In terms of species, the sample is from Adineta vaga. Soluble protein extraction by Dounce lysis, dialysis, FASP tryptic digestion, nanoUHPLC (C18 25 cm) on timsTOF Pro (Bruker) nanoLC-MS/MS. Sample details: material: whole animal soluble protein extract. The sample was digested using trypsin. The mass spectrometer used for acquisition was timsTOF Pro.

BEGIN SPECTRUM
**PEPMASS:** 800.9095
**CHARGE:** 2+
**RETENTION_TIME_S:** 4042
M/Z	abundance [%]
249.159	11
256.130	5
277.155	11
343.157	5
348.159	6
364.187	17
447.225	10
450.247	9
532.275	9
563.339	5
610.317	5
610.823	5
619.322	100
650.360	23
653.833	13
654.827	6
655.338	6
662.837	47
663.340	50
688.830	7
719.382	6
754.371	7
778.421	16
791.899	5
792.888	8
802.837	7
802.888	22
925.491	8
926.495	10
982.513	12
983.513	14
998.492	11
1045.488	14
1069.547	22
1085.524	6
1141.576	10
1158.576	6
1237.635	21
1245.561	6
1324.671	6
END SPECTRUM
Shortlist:
1. YLSPASGFQSLQFR [99%]
Formula: C74H109N19O21
Theoretical neutral mass: 1599.8045 Da
Precursor error: -0.1 ppm
Explained intensity: 74%
Cleavages seen: 9 of 13
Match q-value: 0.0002
Measured neutral mass: 1599.804 Da
Cleavage: one end was not made by the enzyme
Residues the ladder does not order: P4-A5, S10-L11, Q12-R14
Assignments: [(249.159, "a2"), (256.130, "int. SPA"), (277.155, "b2"), (364.187, "b3"), (450.247, "y3"), (532.275, "b5"), (610.317, "y11-18^2"), (610.823, "y11-18^2 iso1"), (619.322, "y11^2"), (650.360, "y5"), (653.833, "y12-18^2"), (662.837, "y12^2"), (663.340, "y12^2 iso1"), (719.382, "y13^2"), (778.421, "y6"), (791.899, "precursor-18^2"), (925.491, "y7"), (982.513, "y8"), (983.513, "y8 iso1"), (1069.547, "y9"), (1237.635, "y11"), (1324.671, "y12")]